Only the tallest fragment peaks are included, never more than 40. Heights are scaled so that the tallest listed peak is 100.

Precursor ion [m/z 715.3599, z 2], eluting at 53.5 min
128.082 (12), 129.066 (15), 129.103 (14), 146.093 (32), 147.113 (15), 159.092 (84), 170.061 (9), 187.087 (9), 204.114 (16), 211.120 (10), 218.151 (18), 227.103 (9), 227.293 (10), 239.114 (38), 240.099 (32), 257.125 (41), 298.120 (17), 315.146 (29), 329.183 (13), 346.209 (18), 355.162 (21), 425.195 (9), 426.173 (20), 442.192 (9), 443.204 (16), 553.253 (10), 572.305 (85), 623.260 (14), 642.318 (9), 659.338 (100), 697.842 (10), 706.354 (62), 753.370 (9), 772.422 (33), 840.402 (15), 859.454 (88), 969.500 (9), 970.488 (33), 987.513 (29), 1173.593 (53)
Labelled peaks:
147.113	y1+
218.151	y2+
346.209	y3+
572.305	y5+
659.338	y6+
772.422	y7+
859.454	y8+
987.513	y9+
1173.593	y10+
257.125	b2+
443.204	b3+
129.103	y1-H2O+
329.183	y3-NH3+
969.500	y9-H2O+
970.488	y9-NH3+
239.114	b2-H2O+
240.099	b2-NH3+
425.195	b3-H2O+
553.253	b4-H2O+
753.370	b6-H2O+
840.402	b7-H2O+
706.354	parent-H2O++
227.103	internal-PE
315.146	internal-QW
355.162	internal-PEQ
442.192	internal-SPEQ
159.092	immonium W
Potential peptides:
  QQWQSISPEQAK	very high, 99%
Modifications: none
Calculated mass: 1428.6997 Da
Mass error: +3.8 ppm
Share of listed intensity explained: 83%
Backbone bonds with an ion: 9 of 11
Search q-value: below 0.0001
Residues the ladder does not order: P8-E9

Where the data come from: Sample species: Arabidopsis thaliana. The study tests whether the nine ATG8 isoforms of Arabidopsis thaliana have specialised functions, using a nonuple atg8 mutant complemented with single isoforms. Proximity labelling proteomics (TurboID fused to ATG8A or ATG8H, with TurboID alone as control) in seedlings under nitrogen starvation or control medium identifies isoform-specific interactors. Sample details: strain: Col-0; material: seedlings, 7-day-old; extract: streptavidin pull-down of biotinylated proteins, on-bead trypsin digest. Proteins were proteolysed with trypsin. Spectra were recorded on Orbitrap Exploris 480 using HCD fragmentation.